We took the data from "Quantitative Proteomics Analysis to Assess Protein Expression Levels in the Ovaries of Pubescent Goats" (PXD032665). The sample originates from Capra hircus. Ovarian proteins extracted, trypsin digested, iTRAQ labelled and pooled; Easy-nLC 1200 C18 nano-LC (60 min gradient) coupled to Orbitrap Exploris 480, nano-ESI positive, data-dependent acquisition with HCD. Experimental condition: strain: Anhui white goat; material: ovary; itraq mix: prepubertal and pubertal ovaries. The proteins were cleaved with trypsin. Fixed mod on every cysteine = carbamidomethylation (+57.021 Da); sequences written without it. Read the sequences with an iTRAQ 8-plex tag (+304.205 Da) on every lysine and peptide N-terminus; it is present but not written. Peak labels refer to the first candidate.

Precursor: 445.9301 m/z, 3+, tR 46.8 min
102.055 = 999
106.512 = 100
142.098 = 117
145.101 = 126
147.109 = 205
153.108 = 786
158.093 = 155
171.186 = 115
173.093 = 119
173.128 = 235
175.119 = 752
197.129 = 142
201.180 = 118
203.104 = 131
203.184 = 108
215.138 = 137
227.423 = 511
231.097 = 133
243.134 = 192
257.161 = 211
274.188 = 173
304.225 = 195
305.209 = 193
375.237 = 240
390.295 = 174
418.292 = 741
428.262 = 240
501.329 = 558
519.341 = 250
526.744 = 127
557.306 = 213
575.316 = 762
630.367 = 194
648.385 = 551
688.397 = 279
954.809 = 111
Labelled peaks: y1+ = 175.119; y2+ = 274.188; y3+ = 375.237; y5+ = 575.316; y6+ = 688.397; b1+ = 418.292; b2+ = 519.341; b3+ = 648.385; y1-NH3+ = 158.093; y2-NH3+ = 257.161; y4-H2O+ = 428.262; y5-H2O+ = 557.306; b2-H2O+ = 501.329; b3-H2O+ = 630.367; a1+ = 390.295; int(AT) = 173.093; int(TE-CO) = 203.104; int(EL-CO) = 215.138; int(TE) = 231.097; int(EL) = 243.134; Imm-E = 102.055
Assignment: LTELEATVR [99%]
Modifications: only the fixed ones
Formula: C51[13C]7H102N15[15N]O19
Precursor mass error: -2.1 ppm
Matched intensity: 69%
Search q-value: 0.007
Residues the ladder does not order: E5-A6